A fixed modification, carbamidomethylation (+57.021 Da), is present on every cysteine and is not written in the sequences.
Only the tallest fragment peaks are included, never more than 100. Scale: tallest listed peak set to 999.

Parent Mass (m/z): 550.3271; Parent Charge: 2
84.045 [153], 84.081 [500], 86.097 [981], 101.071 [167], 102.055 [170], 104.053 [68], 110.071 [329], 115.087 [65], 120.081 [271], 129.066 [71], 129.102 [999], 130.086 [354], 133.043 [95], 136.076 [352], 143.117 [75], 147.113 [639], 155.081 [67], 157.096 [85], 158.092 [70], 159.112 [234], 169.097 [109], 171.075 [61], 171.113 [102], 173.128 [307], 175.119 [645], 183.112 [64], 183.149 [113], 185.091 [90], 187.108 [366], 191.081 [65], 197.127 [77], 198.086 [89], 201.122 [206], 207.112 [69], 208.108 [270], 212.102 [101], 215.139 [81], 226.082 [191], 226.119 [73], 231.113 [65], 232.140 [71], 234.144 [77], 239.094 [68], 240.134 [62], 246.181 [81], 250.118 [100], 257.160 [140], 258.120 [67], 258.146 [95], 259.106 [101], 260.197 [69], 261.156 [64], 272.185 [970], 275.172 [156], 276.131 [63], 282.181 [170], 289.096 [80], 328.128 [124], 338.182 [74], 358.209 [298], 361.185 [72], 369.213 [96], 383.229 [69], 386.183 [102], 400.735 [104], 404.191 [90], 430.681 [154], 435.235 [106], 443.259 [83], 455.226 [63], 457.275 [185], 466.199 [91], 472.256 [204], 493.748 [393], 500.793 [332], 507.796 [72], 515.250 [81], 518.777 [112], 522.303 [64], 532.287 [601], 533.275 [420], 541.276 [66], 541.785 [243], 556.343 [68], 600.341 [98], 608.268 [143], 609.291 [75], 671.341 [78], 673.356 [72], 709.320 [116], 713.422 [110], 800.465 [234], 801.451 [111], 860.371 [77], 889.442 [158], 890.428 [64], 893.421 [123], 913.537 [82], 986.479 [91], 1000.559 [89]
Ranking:
1. VSLSLKNPNK | 0.99
Molecular formula: C48H86N14O15
Monoisotopic mass: 1098.6397 Da
Matched intensity: 37%
From protein: Vacuolar protein sorting-associated protein 26B (Vps26b, Q8C0E2)
Organism: Mus musculus
Labelled peaks: 129.102 is y1-H2O+; 86.097 is Imm-L/I; 147.113 is y1+; 84.081 is Imm-K-NH3; 187.108 is b2+; 130.086 is y1-NH3+; 500.793 is y9++; 358.209 is y3+; 159.112 is a2+; 800.465 is y7+; 472.256 is y4+; 457.275 is y8++; 282.181 is b3-H2O+; 713.422 is y6+; 169.097 is b2-H2O+; 400.735 is y7++; 600.341 is y5+; 369.213 is b4-H2O+; 1000.559 is y9+; 443.259 is int(SLKN); 913.537 is y8+; 261.156 is y2+; 455.226 is y4-NH3+

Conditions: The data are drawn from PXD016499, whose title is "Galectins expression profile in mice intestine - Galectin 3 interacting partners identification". The sample was taken from Mus musculus. Sample details: strain: C57BL/6; material: jejunum enterocytes. Proteins were proteolysed with trypsin. Fragmentation = HCD.